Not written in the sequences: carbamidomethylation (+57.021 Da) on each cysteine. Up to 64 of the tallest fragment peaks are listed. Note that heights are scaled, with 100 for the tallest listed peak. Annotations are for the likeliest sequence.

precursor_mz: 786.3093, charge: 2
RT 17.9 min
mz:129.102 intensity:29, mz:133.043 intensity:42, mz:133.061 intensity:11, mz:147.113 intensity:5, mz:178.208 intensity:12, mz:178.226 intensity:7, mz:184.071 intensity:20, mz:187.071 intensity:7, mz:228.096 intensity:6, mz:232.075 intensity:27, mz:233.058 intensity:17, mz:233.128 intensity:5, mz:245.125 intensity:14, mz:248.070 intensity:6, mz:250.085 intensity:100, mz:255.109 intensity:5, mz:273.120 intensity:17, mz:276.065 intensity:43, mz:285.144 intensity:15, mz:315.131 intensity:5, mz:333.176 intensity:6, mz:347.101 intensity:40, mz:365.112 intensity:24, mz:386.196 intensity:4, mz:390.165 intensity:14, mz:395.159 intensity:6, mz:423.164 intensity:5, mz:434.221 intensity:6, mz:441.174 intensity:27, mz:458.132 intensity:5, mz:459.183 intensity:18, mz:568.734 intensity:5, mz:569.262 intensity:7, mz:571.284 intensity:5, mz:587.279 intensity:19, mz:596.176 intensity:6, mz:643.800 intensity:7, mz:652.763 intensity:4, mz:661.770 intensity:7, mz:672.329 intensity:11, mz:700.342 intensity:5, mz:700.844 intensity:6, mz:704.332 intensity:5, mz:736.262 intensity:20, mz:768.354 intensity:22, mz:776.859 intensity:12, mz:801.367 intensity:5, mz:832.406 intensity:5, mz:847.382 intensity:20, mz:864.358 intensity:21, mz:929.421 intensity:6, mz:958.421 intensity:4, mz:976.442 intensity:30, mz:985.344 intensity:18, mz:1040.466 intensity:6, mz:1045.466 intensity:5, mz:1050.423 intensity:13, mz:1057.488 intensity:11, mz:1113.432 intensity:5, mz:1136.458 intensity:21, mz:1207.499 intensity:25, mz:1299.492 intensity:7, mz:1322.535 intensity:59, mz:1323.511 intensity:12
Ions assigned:
  250.09 y2 +CA
  365.11 y3 +D
  596.18 y5 +CA
  985.34 y8 +PYE
  1113.43 y9 +K
  1299.49 y11 +GE
  273.12 b4
  459.18 b6 +GE
  587.28 b7 +K
  847.38 b9 +PY
  976.44 b10 +E
  1136.46 b11 +C
  568.73 b11++
  1207.50 b12 +A
  1322.54 b13 +D
  661.77 b13++
  232.08 y2-H2O
  347.10 y3-H2O
  184.07 b3-H2O
  255.11 b4-H2O
  441.17 b6-H2O
  569.26 b7-H2O
  285.14 b7-H2O++
  958.42 b10-H2O
  652.76 b13-H2O++
  245.13 a4
  187.07 int. GE
  248.07 int. DC-CO
  276.07 int. DC
  315.13 int. GAGE
  390.17 int. PYE
  736.26 int. PYECAD
  133.04 imm C(cam)
Possible identities: {"GSGAGEKPYECADCA": "99%"}
Mods: only the fixed ones | Molecular formula: C62H94N18O26S2 | Explained intensity: 71% | Cleavages seen: 8 of 14 | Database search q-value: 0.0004 | Residues whose order the peaks leave open: G1-A4, G5-E6, P8-Y9, C14-A15

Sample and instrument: Experimental condition: run type: standard; material: synthetic tryptic peptide pool. Instrument = Orbitrap Fusion ETD; fragmentation = HCD. These are synthetic peptides, not a digest.